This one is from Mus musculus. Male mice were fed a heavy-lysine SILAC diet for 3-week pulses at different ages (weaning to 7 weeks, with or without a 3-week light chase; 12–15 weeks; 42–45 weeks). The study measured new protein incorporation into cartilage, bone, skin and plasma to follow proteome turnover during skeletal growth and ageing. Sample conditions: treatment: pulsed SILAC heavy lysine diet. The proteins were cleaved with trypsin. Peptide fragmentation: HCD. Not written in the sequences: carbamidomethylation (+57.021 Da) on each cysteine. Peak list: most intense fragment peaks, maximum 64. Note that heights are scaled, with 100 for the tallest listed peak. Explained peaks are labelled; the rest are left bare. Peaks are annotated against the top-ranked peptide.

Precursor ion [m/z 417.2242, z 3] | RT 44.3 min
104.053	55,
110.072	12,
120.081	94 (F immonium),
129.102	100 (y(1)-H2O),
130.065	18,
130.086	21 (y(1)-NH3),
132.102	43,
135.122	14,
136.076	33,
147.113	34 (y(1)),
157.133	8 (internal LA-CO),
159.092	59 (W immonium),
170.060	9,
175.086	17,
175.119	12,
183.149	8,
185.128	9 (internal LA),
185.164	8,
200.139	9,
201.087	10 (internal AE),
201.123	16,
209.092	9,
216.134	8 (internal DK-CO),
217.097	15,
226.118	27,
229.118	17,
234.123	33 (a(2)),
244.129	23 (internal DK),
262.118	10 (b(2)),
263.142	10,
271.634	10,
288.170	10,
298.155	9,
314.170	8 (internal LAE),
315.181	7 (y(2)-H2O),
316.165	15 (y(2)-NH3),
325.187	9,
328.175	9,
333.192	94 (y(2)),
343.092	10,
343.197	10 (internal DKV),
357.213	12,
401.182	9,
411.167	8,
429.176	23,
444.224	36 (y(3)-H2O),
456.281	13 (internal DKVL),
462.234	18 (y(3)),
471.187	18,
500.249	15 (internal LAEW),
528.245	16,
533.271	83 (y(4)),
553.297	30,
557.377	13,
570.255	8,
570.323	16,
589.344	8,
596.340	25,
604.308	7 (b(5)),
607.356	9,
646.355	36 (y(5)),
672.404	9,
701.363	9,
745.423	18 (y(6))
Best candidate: NFDKVLAEWK
Certainty: 99%
Runners-up: -
Mods: none; Calculated monoisotopic mass: 1248.6503 Da; Precursor mass error: +0.4 ppm; Intensity explained: 56%; Stretches of unproven order: N1-F2, D3-K4